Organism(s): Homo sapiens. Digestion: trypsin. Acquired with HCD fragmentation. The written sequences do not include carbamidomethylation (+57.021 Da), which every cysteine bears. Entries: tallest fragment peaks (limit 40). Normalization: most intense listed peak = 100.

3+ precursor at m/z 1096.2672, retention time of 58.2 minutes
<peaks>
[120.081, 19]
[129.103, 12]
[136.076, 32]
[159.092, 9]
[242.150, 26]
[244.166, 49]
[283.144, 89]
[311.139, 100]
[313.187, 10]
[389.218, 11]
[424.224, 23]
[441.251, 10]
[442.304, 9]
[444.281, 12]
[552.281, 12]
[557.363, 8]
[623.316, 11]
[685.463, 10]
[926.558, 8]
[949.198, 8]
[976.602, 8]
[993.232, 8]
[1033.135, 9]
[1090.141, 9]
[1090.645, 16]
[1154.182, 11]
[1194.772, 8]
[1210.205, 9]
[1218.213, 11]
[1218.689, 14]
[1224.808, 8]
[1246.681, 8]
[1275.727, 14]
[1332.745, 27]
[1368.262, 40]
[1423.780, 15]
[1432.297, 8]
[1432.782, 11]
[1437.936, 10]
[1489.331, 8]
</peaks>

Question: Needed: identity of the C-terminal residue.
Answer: It is lysine (K).

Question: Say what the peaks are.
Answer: 120.081 immonium F; 129.103 y1-H2O; 136.076 immonium Y; 159.092 immonium W; 242.150 int. LQ; 244.166 y2; 283.144 a2; 311.139 b2; 313.187 int. LQA; 389.218 int. FLQ; 424.224 b3; 442.304 int. KITV; 444.281 y4; 552.281 b4; 557.363 y5; 623.316 b5; 685.463 y6; 926.558 y16++; 1090.141 y19++; 1090.645 y19++ iso1; 1154.182 y20++; 1218.213 y21++; 1224.808 y11; 1275.727 y22++; 1332.745 y23++; 1368.262 y24++; 1423.780 y25-NH3++; 1432.297 y25++; 1437.936 y13

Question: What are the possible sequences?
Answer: YFLQANDQQDLVEWVNVLNKAIKITVPK
P(correct): 99%

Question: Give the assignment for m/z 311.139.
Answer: mz=311.139; ion=b2; description=the first 2 residues (YF), charge 1+

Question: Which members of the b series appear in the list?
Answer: b2, b3, b4 and b5.

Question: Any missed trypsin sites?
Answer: 2 found, after K20 and K23.

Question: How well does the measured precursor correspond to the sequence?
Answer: m/z calculated: 1096.2660. Resulting error: +1.1 ppm.